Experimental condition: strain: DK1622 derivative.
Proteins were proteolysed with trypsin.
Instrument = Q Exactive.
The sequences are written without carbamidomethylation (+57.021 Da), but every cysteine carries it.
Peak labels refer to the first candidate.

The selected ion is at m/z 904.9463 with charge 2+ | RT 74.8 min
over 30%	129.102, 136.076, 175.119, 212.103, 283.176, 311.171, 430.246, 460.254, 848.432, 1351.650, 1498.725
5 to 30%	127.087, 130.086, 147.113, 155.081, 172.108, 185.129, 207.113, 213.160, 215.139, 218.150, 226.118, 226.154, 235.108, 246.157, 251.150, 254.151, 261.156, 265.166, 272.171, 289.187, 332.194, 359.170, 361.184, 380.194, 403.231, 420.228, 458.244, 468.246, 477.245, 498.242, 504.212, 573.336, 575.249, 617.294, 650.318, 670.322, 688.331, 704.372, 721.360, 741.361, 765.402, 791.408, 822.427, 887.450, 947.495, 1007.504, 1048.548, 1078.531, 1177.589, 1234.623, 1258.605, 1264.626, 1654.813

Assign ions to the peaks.
* 147.113 = y1 +K
* 261.156 = y2 +N
* 332.194 = y3 +A
* 403.231 = y4 +A
* 460.254 = y5 +G
* 573.336 = y6 +L
* 704.372 = y7 +M
* 791.408 = y8 +S
* 848.432 = y9 +G
* 947.495 = y10 +V
* 1048.548 = y11 +T
* 1177.589 = y12 +E
* 1264.626 = y13 +S
* 1351.650 = y14 +S
* 1498.725 = y15 +F
* 1654.813 = y17 +GV
* 155.081 = b2 +GP
* 212.103 = b3 +G
* 311.171 = b4 +V
* 458.244 = b5 +F
* 129.102 = y1-H2O
* 130.086 = y1-NH3
* 127.087 = a2
* 283.176 = a4
* 430.246 = a5
* 207.113 = internal-FS-CO
* 235.108 = internal-FS
* 254.151 = internal-PGV

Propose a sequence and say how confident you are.
GPGVFSSETVGSMLGAANK
Probability: 99%

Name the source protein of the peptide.
FliP/MopC/SpaP family protein (MXAN_2447, Q1D9K6), residues 94 to 112.

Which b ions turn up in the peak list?
b2, b3, b4 and b5.

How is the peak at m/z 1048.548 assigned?
That peak, m/z 1048.548, is y11: the last 11 residues (TVGSMLGAANK), charge 1+.

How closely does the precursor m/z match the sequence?
The m/z calculates to 904.9460, so the error is +0.3 ppm.